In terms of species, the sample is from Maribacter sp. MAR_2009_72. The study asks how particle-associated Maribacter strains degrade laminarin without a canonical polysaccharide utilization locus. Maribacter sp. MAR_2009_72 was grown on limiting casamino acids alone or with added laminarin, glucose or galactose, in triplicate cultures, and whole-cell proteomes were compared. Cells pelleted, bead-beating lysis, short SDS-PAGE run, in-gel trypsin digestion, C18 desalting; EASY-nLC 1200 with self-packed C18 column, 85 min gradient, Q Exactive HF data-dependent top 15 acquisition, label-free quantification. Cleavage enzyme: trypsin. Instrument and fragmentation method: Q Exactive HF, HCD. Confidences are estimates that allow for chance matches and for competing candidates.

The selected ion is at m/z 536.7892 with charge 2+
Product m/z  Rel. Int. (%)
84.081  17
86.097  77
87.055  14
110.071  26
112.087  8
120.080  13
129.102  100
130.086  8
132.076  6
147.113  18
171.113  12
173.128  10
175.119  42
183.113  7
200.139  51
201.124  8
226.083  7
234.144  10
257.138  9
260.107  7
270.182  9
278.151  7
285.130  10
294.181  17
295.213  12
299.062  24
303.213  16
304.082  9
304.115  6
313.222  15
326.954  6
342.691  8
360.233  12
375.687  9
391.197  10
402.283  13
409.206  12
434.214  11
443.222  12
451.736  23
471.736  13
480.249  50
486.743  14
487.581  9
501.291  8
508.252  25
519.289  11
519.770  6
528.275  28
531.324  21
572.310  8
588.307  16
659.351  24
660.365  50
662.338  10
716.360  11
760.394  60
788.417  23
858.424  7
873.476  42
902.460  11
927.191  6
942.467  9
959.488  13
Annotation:
m/z 84.08: imm. K-NH3
m/z 86.10: imm. L/I
m/z 87.06: imm. N
m/z 112.09: imm. R-NH3
m/z 171.11: b2
m/z 175.12: y1
m/z 303.21: y2
m/z 402.28: y3
m/z 443.22: y7-NH3(2+)
m/z 451.74: y7(2+)
m/z 471.74: y8-NH3(2+)
m/z 480.25: y8(2+)
m/z 528.28: p-NH3(2+)
m/z 531.32: y4
m/z 660.37: y5
m/z 788.42: y6
m/z 902.46: y7
m/z 942.47: y8-NH3
m/z 959.49: y8
Best hit: LGNQEEVKR
Chance of being right: 99%
Runners-up: n/a
Mods: none; Elemental formula: C44H77N15O16; Monoisotopic mass: 1071.5673 Da; Mass error: -3.2 ppm; Explained intensity: 39%; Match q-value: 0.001; Measured neutral mass: 1071.564 Da; Residues the ladder does not order: none